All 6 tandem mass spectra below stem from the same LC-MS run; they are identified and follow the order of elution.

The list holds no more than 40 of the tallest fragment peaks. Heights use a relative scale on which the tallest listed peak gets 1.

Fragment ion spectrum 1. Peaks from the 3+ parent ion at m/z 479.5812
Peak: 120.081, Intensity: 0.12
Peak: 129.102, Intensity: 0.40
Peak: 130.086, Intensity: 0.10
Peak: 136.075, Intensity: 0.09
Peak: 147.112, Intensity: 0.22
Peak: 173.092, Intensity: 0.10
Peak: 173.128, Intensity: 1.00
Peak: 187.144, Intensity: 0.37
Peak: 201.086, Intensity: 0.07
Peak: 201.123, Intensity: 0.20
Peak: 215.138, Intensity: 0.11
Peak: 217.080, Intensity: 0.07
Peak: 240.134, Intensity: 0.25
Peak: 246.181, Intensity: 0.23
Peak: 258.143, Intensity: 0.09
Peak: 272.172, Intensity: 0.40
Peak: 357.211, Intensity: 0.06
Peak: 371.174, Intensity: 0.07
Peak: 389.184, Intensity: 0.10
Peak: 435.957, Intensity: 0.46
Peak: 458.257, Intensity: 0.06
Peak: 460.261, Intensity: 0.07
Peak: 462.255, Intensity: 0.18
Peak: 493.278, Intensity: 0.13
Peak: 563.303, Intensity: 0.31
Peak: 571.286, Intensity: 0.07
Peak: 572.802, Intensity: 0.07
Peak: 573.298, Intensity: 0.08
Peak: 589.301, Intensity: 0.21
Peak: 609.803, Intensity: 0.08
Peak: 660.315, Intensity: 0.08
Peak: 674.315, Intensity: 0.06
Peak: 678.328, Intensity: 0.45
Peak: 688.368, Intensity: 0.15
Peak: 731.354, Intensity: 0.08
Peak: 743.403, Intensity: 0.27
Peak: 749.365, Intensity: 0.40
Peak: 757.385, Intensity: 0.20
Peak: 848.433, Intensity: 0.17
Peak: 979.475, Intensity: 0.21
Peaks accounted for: 129.102 is y1-H2O, 130.086 is y1-NH3, 147.112 is y1, 246.181 is y2, 357.211 is y3-H2O, 462.255 is y4, 563.303 is y5, 571.286 is b5-H2O, 589.301 is b5, 660.315 is y6-H2O, 678.328 is y6, 688.368 is b6, 731.354 is y7-H2O, 749.365 is y7, 848.433 is y8
Leading candidate: DVVKM(+15.99)VADTSEVK
Confidence in the match: 99%
Runners-up: none close

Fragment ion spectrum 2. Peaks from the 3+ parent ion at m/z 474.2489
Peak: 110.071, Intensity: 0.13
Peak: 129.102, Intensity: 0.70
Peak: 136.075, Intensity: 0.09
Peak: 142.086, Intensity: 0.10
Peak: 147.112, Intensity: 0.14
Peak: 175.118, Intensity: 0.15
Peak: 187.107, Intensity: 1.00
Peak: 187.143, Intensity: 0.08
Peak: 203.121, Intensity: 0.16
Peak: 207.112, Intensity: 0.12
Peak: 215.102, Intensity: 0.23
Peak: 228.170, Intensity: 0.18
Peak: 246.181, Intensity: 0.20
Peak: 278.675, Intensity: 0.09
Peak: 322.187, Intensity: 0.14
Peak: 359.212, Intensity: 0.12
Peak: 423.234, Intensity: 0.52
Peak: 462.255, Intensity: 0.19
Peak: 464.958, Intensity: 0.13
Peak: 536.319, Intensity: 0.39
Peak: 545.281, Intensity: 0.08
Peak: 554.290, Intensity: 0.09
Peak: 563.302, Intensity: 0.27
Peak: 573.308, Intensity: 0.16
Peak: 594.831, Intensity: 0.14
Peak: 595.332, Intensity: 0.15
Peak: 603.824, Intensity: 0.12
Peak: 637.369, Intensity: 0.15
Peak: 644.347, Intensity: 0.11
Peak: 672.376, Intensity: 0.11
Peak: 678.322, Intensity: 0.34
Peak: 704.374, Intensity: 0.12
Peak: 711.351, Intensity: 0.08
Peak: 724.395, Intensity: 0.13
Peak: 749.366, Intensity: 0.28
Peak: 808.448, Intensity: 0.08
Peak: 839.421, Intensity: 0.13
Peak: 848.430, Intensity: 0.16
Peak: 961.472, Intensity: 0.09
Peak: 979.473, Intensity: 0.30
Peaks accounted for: 129.102 is y1-H2O, 147.112 is y1, 187.107 is a2, 215.102 is b2, 228.170 is y2-H2O, 246.181 is y2, 359.212 is int(VKM), 462.255 is y4, 545.281 is y10-H2O++, 554.290 is y10++, 563.302 is y5, 573.308 is b5, 603.824 is y11++, 644.347 is y12-H2O++, 672.376 is b6, 678.322 is y6, 749.366 is y7, 848.430 is y8, 961.472 is y9-H2O, 979.473 is y9
Leading candidate: DVVKMVADTSEVK
Confidence in the match: 99%
Runners-up: none close

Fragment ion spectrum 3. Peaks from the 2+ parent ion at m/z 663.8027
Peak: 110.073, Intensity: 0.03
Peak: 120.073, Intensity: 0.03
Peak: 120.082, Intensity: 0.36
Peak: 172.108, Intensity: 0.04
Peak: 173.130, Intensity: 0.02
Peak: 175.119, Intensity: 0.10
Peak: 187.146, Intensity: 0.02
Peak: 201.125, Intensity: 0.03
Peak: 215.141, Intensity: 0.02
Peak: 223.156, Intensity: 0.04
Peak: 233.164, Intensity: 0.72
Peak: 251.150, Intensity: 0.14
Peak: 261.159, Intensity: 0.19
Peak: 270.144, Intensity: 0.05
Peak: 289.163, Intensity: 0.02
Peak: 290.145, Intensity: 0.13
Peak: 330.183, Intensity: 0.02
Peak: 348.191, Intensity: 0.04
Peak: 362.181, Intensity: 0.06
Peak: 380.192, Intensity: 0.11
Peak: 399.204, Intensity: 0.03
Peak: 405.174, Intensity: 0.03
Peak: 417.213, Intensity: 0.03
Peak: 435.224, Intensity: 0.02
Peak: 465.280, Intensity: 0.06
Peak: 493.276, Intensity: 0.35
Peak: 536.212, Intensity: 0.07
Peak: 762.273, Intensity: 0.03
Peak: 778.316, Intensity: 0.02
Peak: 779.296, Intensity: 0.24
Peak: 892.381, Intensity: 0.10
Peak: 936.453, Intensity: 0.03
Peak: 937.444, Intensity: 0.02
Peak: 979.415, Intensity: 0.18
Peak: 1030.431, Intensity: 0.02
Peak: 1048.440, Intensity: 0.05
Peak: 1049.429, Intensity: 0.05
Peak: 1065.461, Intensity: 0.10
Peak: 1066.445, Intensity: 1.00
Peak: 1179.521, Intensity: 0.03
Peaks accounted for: 120.082 is F immonium, 175.119 is y1, 201.125 is int(IS), 233.164 is a2, 261.159 is b2, 290.145 is y2, 330.183 is b3-H2O, 348.191 is b3, 405.174 is y3, 417.213 is b4-H2O, 435.224 is b4, 536.212 is y4, 762.273 is y6-NH3, 779.296 is y6, 892.381 is y7, 979.415 is y8, 1048.440 is y9-H2O, 1066.445 is y9, 1179.521 is y10
Leading candidate: FISSLNEMDN(+0.98)R
Confidence in the match: 99%
Runners-up: none close

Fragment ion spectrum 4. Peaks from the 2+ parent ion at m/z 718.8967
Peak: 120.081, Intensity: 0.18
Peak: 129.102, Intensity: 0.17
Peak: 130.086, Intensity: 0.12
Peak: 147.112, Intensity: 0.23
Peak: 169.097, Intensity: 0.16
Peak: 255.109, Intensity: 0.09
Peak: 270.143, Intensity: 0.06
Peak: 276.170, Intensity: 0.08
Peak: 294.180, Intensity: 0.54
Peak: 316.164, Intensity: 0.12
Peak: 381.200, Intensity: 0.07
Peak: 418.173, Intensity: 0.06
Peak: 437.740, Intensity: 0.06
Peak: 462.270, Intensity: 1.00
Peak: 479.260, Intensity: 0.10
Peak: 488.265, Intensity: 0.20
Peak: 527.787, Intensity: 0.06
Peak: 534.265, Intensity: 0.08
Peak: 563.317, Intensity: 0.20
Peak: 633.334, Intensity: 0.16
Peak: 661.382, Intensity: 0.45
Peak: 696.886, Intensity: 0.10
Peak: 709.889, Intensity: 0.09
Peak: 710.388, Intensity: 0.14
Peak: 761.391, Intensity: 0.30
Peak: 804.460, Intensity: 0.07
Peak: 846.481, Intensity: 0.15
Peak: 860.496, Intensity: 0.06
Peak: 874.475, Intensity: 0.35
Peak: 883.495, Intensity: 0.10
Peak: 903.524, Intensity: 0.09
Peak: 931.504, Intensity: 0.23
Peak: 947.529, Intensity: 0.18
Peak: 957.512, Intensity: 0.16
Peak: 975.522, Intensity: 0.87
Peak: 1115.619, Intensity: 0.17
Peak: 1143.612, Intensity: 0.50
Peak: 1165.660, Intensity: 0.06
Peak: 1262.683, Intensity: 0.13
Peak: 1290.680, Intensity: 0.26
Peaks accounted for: 120.081 is F immonium, 129.102 is y1-H2O, 130.086 is y1-NH3, 147.112 is y1, 169.097 is int(PA), 255.109 is b2-NH3, 270.143 is int(TPA), 276.170 is y2-H2O, 294.180 is y2, 316.164 is int(PAF), 381.200 is b6++, 418.173 is b3-NH3, 437.740 is b7++, 462.270 is y4, 479.260 is b8-H2O++, 488.265 is b8++, 527.787 is b9-H2O++, 534.265 is b4, 563.317 is y5, 633.334 is b5, 661.382 is y11++, 709.889 is precursor-H2O++, 710.388 is precursor-NH3++, 761.391 is b6, 804.460 is y7, 846.481 is a7, 874.475 is b7, 903.524 is y8, 947.529 is a8, 957.512 is b8-H2O, 975.522 is b8, 1115.619 is a10, 1143.612 is b10, 1165.660 is y10, 1262.683 is a11, 1290.680 is b11
Leading candidate: DRYVVQITPAFK
Confidence in the match: 99%
Runners-up: none close

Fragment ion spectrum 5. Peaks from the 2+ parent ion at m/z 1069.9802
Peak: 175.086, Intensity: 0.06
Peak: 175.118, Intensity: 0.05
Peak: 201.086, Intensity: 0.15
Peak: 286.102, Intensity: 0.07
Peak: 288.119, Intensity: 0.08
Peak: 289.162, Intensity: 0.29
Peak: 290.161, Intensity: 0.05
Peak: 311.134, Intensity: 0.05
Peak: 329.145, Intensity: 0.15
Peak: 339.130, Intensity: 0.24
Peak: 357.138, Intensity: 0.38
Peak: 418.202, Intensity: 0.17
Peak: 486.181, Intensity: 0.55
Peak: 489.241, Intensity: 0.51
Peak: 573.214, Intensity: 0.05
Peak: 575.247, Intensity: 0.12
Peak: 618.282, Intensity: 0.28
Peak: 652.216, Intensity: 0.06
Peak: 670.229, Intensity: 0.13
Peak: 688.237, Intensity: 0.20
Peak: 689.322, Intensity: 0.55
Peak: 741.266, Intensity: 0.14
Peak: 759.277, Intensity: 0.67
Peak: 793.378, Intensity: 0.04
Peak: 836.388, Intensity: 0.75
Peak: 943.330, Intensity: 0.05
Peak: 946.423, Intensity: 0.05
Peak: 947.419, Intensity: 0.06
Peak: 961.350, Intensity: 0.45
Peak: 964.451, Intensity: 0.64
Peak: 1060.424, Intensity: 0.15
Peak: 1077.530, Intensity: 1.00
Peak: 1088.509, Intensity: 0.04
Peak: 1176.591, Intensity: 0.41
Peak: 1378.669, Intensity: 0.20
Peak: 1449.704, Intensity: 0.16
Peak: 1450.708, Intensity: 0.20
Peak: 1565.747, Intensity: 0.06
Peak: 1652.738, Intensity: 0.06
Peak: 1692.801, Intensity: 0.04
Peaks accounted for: 175.118 is y1, 201.086 is int(AE), 286.102 is b3-H2O, 288.119 is int(SAE), 289.162 is y2, 357.138 is b4-H2O, 418.202 is y3, 486.181 is b5-H2O, 489.241 is y4, 573.214 is b6-H2O, 618.282 is y5, 688.237 is b7-H2O, 689.322 is y6, 759.277 is b8-H2O, 836.388 is y7, 946.423 is y8-H2O, 947.419 is y8-NH3, 964.451 is y8, 1077.530 is y9, 1176.591 is y10
Leading candidate: Q(+0.98)SSAESDAWVLQFAEAENR
Confidence in the match: 98%
Runners-up: none close

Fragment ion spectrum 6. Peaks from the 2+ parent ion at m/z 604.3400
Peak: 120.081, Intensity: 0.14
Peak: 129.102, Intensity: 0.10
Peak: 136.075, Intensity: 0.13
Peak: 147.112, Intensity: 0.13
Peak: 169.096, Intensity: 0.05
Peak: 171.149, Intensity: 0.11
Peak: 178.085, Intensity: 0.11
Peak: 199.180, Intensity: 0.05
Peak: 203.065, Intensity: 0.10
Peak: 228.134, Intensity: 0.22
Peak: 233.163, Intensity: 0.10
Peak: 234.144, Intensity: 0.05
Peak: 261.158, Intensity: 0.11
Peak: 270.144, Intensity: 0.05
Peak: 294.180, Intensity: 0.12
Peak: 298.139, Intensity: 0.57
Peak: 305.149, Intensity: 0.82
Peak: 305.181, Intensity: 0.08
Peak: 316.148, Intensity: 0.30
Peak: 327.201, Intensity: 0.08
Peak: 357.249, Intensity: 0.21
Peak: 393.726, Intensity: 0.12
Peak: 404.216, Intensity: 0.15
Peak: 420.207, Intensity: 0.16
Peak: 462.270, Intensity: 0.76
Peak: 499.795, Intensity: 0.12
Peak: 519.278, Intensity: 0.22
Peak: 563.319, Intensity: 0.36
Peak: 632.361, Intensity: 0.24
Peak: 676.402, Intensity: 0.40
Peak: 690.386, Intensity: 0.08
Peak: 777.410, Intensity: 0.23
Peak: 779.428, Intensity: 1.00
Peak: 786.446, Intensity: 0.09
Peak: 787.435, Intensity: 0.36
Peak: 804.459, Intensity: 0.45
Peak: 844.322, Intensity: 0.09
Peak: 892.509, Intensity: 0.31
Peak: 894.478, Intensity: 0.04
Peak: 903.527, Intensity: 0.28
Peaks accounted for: 120.081 is F immonium, 129.102 is y1-H2O, 136.075 is Y immonium, 147.112 is y1, 169.096 is int(PA), 178.085 is a1, 228.134 is int(VQ), 270.144 is int(TPA), 294.180 is y2, 305.149 is b2, 327.201 is int(VVQ), 393.726 is y7-H2O++, 404.216 is b3, 462.270 is y4, 563.319 is y5, 676.402 is y6, 786.446 is y7-H2O, 787.435 is y7-NH3, 804.459 is y7, 903.527 is y8
Leading candidate: (+42.01)-YVVQITPAFK
Confidence in the match: 99%
Runners-up: none close

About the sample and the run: Biological source: Homo sapiens. Peptides were produced with trypsin as the protease. The spectra were recorded with HCD fragmentation.